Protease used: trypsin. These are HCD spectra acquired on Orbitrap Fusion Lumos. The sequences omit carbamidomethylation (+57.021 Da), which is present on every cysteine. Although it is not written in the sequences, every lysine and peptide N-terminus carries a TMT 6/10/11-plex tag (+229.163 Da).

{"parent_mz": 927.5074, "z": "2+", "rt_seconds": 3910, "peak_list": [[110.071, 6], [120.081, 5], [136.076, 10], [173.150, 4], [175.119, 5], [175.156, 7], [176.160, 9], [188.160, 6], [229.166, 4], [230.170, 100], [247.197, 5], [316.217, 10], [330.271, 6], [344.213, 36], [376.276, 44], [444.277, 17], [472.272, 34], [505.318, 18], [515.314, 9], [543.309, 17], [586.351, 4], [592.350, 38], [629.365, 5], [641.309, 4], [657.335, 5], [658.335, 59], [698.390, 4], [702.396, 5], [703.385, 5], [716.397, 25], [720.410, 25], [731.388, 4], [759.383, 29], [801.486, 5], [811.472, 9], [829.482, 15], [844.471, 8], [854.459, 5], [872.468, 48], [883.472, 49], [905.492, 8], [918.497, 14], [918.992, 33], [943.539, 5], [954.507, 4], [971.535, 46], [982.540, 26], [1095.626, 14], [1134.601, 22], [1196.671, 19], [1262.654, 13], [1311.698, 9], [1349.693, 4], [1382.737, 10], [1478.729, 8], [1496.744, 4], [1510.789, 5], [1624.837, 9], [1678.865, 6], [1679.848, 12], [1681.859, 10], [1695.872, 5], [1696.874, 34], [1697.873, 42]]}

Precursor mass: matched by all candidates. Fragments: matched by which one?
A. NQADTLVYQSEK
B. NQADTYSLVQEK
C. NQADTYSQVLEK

Best fit: A

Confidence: 99%
Explained peaks:
| m/z | ion |
|---|---|
| 136.076 | imm. Y |
| 230.170 | cleaved tag |
| 316.217 | a1 |
| 344.213 | b1 |
| 376.276 | y1 |
| 444.277 | a2 |
| 472.272 | b2 |
| 505.318 | y2 |
| 515.314 | a3 |
| 543.309 | b3 |
| 592.350 | y3 |
| 641.309 | b4-NH3 |
| 658.335 | b4 |
| 702.396 | y4-H2O |
| 703.385 | y4-NH3 |
| 720.410 | y4 |
| 731.388 | a5 |
| 759.383 | b5 |
| 844.471 | a6 |
| 854.459 | b6-H2O |
| 872.468 | b6 |
| 883.472 | y5 |
| 918.497 | precursor-H2O^2 |
| 918.992 | precursor-NH3^2 |
| 943.539 | a7 |
| 954.507 | b7-NH3 |
| 971.535 | b7 |
| 982.540 | y6 |
| 1095.626 | y7 |
| 1134.601 | b8 |
| 1196.671 | y8 |
| 1262.654 | b9 |
| 1311.698 | y9 |
| 1349.693 | b10 |
| 1382.737 | y10 |
| 1478.729 | b11 |
| 1510.789 | y11 |